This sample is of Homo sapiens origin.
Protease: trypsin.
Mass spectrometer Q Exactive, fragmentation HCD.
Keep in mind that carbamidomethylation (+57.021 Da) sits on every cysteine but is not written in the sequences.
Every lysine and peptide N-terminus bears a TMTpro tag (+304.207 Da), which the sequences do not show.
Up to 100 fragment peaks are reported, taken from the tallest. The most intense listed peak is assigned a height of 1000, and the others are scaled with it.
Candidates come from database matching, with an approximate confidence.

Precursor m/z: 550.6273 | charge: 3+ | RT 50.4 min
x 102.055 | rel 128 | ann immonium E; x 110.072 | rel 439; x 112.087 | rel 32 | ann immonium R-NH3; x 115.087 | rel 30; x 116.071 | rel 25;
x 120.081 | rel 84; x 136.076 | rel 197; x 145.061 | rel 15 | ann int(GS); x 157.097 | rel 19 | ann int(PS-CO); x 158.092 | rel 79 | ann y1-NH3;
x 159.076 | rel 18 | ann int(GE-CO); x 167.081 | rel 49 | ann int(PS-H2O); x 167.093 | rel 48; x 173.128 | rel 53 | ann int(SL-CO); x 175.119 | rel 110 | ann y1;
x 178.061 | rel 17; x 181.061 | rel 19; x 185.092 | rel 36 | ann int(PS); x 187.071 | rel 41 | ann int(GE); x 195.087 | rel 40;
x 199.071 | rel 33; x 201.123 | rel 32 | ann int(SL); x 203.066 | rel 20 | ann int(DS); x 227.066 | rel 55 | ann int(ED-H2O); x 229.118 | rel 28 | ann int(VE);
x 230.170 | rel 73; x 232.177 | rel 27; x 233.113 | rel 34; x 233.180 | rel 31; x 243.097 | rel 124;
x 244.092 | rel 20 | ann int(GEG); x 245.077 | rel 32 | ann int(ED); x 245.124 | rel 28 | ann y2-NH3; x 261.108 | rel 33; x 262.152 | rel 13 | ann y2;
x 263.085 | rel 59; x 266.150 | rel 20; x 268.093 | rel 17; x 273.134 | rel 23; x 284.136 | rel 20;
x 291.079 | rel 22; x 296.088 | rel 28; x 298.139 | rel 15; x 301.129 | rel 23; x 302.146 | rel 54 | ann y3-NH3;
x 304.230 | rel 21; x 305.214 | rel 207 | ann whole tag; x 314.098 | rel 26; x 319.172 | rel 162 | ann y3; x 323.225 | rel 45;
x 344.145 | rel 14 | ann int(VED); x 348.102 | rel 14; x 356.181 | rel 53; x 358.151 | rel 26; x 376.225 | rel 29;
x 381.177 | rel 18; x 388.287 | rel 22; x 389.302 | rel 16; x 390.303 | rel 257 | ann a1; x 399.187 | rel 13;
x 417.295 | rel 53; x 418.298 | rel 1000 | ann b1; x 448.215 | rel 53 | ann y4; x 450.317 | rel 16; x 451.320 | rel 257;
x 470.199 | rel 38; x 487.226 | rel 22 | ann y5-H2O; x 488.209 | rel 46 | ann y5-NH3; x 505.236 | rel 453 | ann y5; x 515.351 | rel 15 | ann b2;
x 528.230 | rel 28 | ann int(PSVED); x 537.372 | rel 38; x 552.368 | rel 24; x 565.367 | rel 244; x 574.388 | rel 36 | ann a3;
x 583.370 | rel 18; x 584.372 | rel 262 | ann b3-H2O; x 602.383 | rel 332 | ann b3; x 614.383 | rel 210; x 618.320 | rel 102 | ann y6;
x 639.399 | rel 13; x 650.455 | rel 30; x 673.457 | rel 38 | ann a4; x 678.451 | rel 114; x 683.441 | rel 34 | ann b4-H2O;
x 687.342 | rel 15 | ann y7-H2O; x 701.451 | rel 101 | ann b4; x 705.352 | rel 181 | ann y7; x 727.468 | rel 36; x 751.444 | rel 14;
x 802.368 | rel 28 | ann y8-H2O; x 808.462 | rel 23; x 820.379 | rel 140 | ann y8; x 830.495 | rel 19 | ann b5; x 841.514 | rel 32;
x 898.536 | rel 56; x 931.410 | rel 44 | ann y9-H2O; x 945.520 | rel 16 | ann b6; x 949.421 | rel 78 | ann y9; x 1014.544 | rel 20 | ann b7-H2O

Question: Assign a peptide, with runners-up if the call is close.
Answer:
  IPSVEDSLGEGSR (prob. 0.99)

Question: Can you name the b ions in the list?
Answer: b1, b2, b3, b4, b5 and b6.

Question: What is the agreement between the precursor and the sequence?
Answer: The calculated value is m/z 550.6270, and the resulting error is +0.5 ppm.

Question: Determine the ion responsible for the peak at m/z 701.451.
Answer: Peak m/z 701.451 -> b4: the first 4 residues (IPSV), charge 1+.